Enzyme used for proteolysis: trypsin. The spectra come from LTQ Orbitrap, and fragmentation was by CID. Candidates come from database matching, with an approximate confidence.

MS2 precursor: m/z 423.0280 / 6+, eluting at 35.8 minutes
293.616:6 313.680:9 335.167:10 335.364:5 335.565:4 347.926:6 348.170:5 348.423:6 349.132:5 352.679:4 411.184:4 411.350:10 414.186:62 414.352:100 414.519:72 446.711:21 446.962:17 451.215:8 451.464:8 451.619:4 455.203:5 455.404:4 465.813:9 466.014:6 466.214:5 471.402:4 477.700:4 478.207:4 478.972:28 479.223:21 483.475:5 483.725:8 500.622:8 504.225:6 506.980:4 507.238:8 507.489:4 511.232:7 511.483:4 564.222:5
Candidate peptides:
* [-17.0265]-QPHQEEEHEQKEEHEWHRK - 60%
Identified fragments:
- 293.616: b5-17^2
- 313.680: y4^2
- 564.222: b9^2